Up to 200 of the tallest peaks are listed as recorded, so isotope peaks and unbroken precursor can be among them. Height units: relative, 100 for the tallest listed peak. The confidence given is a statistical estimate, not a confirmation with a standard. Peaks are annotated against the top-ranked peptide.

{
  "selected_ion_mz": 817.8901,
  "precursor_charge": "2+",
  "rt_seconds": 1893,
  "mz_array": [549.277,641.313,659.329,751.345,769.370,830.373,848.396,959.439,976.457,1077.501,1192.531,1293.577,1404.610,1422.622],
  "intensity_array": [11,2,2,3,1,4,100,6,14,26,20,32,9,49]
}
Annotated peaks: y4+ = 549.277 | y6+ = 751.345 | y7+ = 848.396 | y8+ = 976.457 | y9+ = 1077.501 | y10+ = 1192.531 | y11+ = 1293.577 | y12+ = 1422.622 | b6+ = 659.329 | y8-NH3+ = 959.439 | y12-H2O+ = 1404.610 | b6-H2O+ = 641.313 | b7-H2O+ = 769.370
ID: VIETDTQPSDLC(+57.02)TR (99%)
Mods: carbamidomethylation on C12
Theoretical neutral mass: 1633.7618 Da
Error: +2.4 ppm
Bonds covered: 8 of 13
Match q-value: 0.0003
Precursor neutral mass: 1633.766 Da
Residues whose order the peaks leave open: V1-I2, S9-D10, L11-R14

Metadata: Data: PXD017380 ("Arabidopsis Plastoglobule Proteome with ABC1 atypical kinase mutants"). Species: Arabidopsis thaliana. Experimental condition: strain: Col-0; time: 2.5 weeks growth; medium: soil, 16 hour photoperiod. Protease used: trypsin. The measurements were made on Q Exactive.